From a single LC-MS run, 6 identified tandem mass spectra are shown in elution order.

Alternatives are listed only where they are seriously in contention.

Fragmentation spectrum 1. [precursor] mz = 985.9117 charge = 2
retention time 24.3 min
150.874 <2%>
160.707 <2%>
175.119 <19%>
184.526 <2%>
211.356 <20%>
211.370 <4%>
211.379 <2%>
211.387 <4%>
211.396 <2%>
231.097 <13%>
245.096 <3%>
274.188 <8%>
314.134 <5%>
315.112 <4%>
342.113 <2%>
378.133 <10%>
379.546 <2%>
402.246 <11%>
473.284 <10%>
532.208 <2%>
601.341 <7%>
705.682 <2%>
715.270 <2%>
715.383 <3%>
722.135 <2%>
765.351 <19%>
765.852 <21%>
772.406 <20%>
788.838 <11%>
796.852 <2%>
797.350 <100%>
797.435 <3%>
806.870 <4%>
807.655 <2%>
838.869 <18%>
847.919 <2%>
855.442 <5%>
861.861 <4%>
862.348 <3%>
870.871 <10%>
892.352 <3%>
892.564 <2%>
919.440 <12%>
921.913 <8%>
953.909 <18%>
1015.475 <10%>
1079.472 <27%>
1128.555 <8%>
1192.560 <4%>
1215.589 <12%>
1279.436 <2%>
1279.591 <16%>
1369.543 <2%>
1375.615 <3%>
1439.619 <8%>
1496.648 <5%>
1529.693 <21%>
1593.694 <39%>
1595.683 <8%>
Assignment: TEM[+15.9949]PGC[+57.0215]SLC[+57.0215]M[+15.9949]GNQAQVR [confident]
Share of listed intensity explained: 85%
Bond coverage: 15 of 16
Source protein: Aconitate hydratase B (acnB, Q0K3Q9)
Stretches of unproven order: T1-E2
Peaks accounted for:
y14^2+ 797.35
y14 1593.69
y9 1079.47
y14-64 1529.69
y14-64^2+ isotope 765.85
y7 772.41
y1 175.12
y14-64^2+ 765.35
y15-64^2+ 838.87
p-64^2+ 953.91
y11 1279.59
b2 231.10
y11-64 1215.59
y8 919.44
y3 402.25
y14-17^2+ 788.84
y15^2+ 870.87
y4 473.28
y9-64 1015.48
b3 378.13
y10-64 1128.56
y2 274.19
y12 1439.62
y5 601.34
y13 1496.65
b3-64 314.13
y8-64 855.44
y15-18^2+ 861.86
internal PGC[+57.0215] 315.11
y10 1192.56
b8 892.35
y12-64 1375.62
y15-17^2+ 862.35
internal M[+15.9949]P 245.10
y6 715.38
b5 532.21
b7-64 715.27

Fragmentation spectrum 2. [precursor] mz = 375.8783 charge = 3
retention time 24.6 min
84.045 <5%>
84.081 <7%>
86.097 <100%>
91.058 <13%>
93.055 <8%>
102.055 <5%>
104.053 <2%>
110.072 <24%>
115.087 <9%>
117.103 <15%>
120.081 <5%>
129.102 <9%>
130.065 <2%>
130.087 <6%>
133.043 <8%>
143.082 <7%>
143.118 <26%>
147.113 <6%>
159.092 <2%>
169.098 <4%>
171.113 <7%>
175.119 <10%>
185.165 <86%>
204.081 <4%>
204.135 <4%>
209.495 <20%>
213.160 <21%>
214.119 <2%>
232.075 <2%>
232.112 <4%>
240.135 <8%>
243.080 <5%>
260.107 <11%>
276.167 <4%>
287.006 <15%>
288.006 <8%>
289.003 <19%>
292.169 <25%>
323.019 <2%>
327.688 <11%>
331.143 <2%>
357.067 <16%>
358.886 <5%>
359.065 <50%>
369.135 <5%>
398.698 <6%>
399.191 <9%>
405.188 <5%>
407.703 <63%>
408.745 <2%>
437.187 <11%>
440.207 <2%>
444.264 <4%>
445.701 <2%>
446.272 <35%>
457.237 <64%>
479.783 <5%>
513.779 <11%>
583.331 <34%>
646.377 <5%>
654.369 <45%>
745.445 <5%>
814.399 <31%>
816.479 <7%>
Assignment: VLVC[+57.0215]AHGLTR [confident]
Share of listed intensity explained: 68%
Bond coverage: 8 of 9
Source protein: 3-hydroxybutyrate-oligomer hydrolase (phaZc, Q4W8C9)
Stretches of unproven order: G7-L8
Peaks accounted for:
imm(L/I) 86.10
a2 185.17
y8^2+ 457.24
y7^2+ 407.70
y6 654.37
y4 446.27
y5 583.33
y7 814.40
internal GL-28 143.12
y5^2+ 292.17
imm(H) 110.07
b2 213.16
y9^2+ 513.78
y6^2+ 327.69
internal VC[+57.0215] 260.11
y1 175.12
y7-17^2+ 399.19
imm(C(cam)) 133.04
internal GL 171.11
y7-18^2+ 398.70
internal C[+57.0215]AH 369.14
internal VC[+57.0215]-28 232.11
internal C[+57.0215]A-28 204.08
y2 276.17
internal C[+57.0215]A 232.08
internal VC[+57.0215]A 331.14

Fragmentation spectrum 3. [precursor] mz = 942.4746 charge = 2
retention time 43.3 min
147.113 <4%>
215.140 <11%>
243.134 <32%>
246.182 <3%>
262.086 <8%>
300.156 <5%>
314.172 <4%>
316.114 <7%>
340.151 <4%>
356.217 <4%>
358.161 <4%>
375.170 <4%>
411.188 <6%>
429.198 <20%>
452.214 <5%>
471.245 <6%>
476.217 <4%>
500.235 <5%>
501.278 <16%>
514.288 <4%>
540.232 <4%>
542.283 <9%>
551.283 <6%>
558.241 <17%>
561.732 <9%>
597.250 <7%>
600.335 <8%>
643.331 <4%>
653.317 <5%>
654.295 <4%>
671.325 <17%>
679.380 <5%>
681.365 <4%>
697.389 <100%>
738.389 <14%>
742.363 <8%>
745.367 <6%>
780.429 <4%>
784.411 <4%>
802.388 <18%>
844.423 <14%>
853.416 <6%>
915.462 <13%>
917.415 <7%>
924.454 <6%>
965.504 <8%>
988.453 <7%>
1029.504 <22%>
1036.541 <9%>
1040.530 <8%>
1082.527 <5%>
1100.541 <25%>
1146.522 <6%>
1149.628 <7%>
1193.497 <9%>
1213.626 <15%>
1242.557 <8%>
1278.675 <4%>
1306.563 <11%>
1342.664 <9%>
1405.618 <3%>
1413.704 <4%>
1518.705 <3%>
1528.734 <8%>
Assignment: IEIDAELANAM[+15.9949]PPEQVK [confident]
Share of listed intensity explained: 68%
Bond coverage: 13 of 16
Source protein: NAD-reducing hydrogenase HoxS subunit gamma (hoxU, P22318)
Stretches of unproven order: I1-E2, P13-Q15
Peaks accounted for:
y6 697.39
b2 243.13
y10 1100.54
y9 1029.50
internal EIDA 429.20
b6 671.33
y11 1213.63
y7 844.42
y8 915.46
a2 215.14
y12 1342.66
y10-64 1036.54
b5 542.28
y14 1528.73
y5 600.34
y9-64 965.50
b10 1040.53
y11-64 1149.63
internal DAE 316.11
b4 471.25
internal PPEQV 551.28
internal IDA 300.16
y6-18 679.38
y10-18 1082.53
internal PPEQ 452.21
b6-18 653.32
y7-64 780.43
b7 784.41
internal EID 358.16
a5 514.29
y13 1413.70
internal EID-18 340.15
y1 147.11
b3 356.22
internal AEL 314.17
y12-64 1278.68
a6 643.33
y2 246.18

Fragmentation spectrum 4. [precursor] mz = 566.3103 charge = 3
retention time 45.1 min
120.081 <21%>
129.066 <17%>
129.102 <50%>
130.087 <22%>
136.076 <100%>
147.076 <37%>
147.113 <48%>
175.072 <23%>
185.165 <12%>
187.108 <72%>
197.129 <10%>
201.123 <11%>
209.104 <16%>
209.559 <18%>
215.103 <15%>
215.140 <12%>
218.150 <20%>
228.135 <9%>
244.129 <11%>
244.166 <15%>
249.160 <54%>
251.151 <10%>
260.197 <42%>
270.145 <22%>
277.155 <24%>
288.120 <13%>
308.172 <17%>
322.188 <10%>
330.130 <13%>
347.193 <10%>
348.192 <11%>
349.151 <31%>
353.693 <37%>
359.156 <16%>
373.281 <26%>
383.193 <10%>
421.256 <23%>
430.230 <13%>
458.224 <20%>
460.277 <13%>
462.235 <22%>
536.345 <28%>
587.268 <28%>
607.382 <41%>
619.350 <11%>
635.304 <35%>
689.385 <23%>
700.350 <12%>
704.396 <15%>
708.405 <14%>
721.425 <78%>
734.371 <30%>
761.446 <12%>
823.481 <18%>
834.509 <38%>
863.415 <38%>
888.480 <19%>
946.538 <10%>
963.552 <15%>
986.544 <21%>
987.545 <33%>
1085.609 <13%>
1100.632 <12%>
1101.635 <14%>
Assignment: YIKDDVELNAYLLK [confident]
Share of listed intensity explained: 59%
Bond coverage: 10 of 13
Source protein: DNA gyrase subunit B (gyrB, Q0KFR6)
Stretches of unproven order: Y1-I2, K3-D5
Peaks accounted for:
imm(Y) 136.08
y6 721.43
internal DV-28 187.11
a2 249.16
y1-18 129.10
y1 147.11
y2 260.20
y5 607.38
y7 834.51
b7 863.42
b5 635.30
internal NAY 349.15
b6 734.37
y4 536.35
y3 373.28
b2 277.16
internal LNAY 462.24
y1-17 130.09
internal KDDV 458.22
internal KDD 359.16
internal DV 215.10
y6-17 704.40
y8 963.55
internal DDV 330.13
internal KD 244.13
internal AYL 348.19
internal LN 228.14
Probable co-eluting peptide: SSLVAHLVAQTQLEAK (3+, m/z 565.65): b2 175.07, y2 218.15, y3 347.19, y4 460.28, y6 689.39, b7 708.41, y8 888.48, y9 987.55, y10 1100.63

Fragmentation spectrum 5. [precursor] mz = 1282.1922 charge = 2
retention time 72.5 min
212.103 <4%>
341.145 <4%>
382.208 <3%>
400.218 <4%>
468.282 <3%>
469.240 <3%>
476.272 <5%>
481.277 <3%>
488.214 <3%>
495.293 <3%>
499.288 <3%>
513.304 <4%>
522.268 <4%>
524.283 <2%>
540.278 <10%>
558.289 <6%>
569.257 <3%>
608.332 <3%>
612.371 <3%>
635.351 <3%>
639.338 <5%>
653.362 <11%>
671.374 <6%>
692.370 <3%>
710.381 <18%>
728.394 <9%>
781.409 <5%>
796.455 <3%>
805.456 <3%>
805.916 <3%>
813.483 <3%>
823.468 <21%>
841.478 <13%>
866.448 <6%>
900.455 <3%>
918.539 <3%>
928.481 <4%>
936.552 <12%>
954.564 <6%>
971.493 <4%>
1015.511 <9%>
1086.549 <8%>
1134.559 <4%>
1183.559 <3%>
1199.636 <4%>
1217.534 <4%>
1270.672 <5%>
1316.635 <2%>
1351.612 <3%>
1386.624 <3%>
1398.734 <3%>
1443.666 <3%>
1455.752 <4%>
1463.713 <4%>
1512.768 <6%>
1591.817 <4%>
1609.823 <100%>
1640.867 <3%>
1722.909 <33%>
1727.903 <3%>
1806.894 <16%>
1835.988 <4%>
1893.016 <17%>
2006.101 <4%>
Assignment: GTALGSALGILPGGGAALASFAAYSLEK [confident]
Share of listed intensity explained: 71%
Bond coverage: 17 of 27
Source protein: Conserved hypothetical membrane protein (H16_B2053, Q0JZI9)
Stretches of unproven order: G1-G5, S6-A7, G15-A16, S25-K28
Peaks accounted for:
y17 1609.82
y18 1722.91
b10-18 823.47
y20 1893.02
b10 841.48
b11-18 936.55
b8-18 653.36
b7-18 540.28
b9 728.39
y9 1015.51
y10 1086.55
y16 1512.77
b11 954.56
b8 671.37
b7 558.29
y4 476.27
y5 639.34
y7 781.41
y12 1270.67
y21 2006.10
y11 1199.64
b3-18 212.10
y17-18 1591.82
y19 1835.99
y15 1455.75
y8 928.48
b5 400.22
a10 813.48
b6-18 469.24
b5-18 382.21
y14 1398.73

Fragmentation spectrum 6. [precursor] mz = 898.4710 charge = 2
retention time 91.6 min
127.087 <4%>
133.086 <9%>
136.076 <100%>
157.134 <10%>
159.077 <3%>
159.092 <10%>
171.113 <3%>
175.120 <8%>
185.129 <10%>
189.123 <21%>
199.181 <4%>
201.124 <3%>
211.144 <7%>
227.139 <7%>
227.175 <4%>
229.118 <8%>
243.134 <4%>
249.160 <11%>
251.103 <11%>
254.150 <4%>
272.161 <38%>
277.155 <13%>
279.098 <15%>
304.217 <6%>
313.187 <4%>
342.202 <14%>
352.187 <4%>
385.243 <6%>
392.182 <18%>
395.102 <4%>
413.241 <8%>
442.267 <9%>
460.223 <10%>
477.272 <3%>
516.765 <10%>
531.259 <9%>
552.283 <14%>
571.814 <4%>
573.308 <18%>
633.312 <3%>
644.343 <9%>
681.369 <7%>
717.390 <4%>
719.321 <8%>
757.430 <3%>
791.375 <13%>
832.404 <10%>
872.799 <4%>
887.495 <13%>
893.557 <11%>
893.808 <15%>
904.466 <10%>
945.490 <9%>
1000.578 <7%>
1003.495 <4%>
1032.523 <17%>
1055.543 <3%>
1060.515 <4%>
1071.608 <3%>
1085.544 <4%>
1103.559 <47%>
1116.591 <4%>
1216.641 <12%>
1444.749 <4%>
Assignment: SALLGMAM[+15.9949]LQAILDYLG [confident]
Share of listed intensity explained: 69%
Bond coverage: 13 of 16
Source protein: Zinc-carboxypeptidase (H16_A1107, Q0KCM3)
Stretches of unproven order: S1-A2, L13-D14, L16-G17
Peaks accounted for:
imm(Y) 136.08
b11 1103.56
b3 272.16
y2 189.12
internal LDY 392.18
b6 573.31
b10 1032.52
internal DY 279.10
internal ILD 342.20
b8 791.38
internal YL 277.16
b12 1216.64
internal YL-28 249.16
internal DY-28 251.10
internal AL 185.13
internal AM[+15.9949]LQ 460.22
internal AL-28 157.13
b9 904.47
b7 644.34
b5 442.27
internal LD 229.12
internal AILD 413.24
b4 385.24
internal LL-28 199.18
b11-18 1085.54
internal LL 227.18
y3 352.19
b3-18 254.15
b14 1444.75
internal LQA 313.19
y2-18 171.11
internal LD-28 201.12
b2 159.08

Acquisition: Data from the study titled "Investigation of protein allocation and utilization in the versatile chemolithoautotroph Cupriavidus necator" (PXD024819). The sample was obtained from Cupriavidus necator H16. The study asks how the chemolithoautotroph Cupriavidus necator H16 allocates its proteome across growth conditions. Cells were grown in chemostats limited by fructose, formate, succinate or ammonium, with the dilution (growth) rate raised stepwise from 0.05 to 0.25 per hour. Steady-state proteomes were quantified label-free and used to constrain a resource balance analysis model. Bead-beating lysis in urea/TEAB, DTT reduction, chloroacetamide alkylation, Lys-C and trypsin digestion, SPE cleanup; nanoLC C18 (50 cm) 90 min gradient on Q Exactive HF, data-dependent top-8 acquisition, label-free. The digestion used trypsin. MS instrument: Q Exactive HF | fragmentation: HCD.